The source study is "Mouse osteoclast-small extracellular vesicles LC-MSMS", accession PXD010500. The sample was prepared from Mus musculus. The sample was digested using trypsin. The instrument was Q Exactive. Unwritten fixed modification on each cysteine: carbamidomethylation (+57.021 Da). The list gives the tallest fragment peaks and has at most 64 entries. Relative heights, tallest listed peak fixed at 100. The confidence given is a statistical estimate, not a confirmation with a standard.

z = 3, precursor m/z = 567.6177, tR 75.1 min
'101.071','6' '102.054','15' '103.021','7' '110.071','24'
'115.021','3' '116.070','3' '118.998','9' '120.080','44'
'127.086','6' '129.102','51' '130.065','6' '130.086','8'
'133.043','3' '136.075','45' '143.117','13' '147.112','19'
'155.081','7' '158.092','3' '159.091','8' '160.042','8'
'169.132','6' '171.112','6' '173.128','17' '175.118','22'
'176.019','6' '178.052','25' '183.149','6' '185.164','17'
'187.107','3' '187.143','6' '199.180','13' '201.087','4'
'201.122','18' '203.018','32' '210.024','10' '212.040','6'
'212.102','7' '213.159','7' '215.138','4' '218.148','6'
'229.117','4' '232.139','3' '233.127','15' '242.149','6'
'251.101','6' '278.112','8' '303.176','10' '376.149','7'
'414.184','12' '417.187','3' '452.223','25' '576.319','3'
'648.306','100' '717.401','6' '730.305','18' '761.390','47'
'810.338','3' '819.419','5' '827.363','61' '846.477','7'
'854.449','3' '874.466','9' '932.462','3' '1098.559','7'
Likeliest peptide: NRYVDILPYDYNR
Conf.: firm
Chemical formula: C77H113N21O23; Theoretical neutral mass: 1699.8318 Da; Share of listed intensity explained: 41%; Neutral mass: 1699.831 Da; Residues the ladder does not order: N1-D5, Y9-D10, Y11-N12
Labelled peaks: y1 at 175.118, y3 at 452.223, y5 at 730.305, y6 at 827.363, y6++ at 414.184, b5 at 648.306, b6 at 761.390, b7 at 874.466, y1-NH3 at 158.092, y6-NH3 at 810.338, b3-NH3 at 417.187, a7 at 846.477, int(PYD) at 376.149, Imm-Y at 136.075